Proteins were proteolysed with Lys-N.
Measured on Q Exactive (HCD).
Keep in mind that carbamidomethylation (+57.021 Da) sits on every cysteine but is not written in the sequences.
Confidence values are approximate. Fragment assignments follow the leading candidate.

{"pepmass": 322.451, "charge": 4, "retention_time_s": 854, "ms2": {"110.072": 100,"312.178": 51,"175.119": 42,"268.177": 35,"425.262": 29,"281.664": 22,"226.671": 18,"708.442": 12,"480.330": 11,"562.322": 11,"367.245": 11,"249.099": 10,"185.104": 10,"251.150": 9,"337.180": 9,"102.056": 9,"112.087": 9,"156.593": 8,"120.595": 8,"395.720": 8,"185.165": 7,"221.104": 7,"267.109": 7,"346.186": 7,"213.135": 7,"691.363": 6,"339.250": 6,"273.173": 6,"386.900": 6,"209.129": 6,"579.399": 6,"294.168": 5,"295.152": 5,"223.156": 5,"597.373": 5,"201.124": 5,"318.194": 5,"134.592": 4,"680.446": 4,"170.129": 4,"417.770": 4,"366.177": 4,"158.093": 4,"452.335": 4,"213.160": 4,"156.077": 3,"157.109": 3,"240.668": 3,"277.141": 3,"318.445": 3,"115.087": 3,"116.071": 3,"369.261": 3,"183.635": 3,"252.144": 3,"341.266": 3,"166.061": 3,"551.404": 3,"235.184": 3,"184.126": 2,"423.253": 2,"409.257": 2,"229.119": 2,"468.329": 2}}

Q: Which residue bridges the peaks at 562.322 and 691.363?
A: Peak-to-peak difference 129.041; matches glutamate (E), residue mass 129.043.

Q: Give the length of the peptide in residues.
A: It contains 10 residues.

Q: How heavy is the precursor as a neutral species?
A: 1285.775 Da; that is (m/z − 1.00728) times 4.

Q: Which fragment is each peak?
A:
* 175.119 = y1
* 312.178 = y2
* 156.593 = y2²⁺
* 425.262 = y3
* 213.135 = y3²⁺
* 562.322 = y4
* 281.664 = y4²⁺
* 691.363 = y5
* 346.186 = y5²⁺
* 395.720 = y6²⁺
* 386.900 = y9³⁺
* 157.109 = y1-H2O
* 158.093 = y1-NH3
* 294.168 = y2-H2O
* 295.152 = y2-NH3
* 337.180 = y5-H2O²⁺
* 268.177 = b2-NH3
* 134.592 = b2-NH3²⁺
* 367.245 = b3-NH3
* 183.635 = b3-H2O²⁺
* 184.126 = b3-NH3²⁺
* 480.330 = b4-NH3
* 240.668 = b4-NH3²⁺
* 579.399 = b5-NH3
* 708.442 = b6-NH3
* 423.253 = b7-NH3²⁺
* 318.194 = precursor-NH3⁴⁺
* 185.165 = internal VL-CO
* 201.124 = internal VE-CO
* 213.160 = internal VL
* 223.156 = internal HI-CO
* 229.119 = internal VE
* 249.099 = internal EH-H2O
* 251.150 = internal HI
* 267.109 = internal EH
* 366.177 = internal VEH
* 369.261 = internal RVL
* 468.329 = internal RVLV
* 102.056 = imm(E)
* 110.072 = imm(H)
* 112.087 = imm(R-NH3)
* 318.445 = precursor-NH3⁴⁺ 13C

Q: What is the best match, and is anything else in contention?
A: KRVLVEHIHR
Est. probability: 0.99